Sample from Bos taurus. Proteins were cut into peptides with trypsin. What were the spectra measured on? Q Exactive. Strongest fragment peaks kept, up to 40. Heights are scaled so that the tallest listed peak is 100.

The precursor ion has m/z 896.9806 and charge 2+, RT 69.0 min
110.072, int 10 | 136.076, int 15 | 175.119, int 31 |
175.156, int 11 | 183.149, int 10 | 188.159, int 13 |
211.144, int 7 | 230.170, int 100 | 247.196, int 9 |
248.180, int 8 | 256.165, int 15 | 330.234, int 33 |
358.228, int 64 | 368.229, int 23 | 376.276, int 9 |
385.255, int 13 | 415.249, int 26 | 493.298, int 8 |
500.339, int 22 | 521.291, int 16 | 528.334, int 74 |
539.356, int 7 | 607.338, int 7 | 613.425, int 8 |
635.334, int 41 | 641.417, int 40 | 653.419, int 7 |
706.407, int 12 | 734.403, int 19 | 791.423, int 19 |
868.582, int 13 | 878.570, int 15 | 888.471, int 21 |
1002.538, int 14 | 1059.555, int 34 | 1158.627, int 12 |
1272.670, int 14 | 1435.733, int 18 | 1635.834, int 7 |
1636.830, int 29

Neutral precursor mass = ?
1791.947 Da, which is the difference m/z − 1.00728 multiplied by 2.

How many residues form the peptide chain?
14 residues long.

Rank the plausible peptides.
(tmt)-QYNVGPAASQYPLR
Chance of being right: 99%
Other contenders: n/a

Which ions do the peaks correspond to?
136.076 imm. Y | 175.119 y1 | 183.149 internal-PL-CO | 211.144 internal-PL | 230.170 cleaved tag | 330.234 a1 | 358.228 b1 | 368.229 y3-NH3 | 385.255 y3 | 493.298 a2 | 521.291 b2 | 607.338 a3 | 635.334 b3 | 706.407 a4 | 734.403 b4 | 791.423 b5 | 888.471 b6 | 1002.538 y9 | 1059.555 y10 | 1158.627 y11 | 1272.670 y12 | 1435.733 y13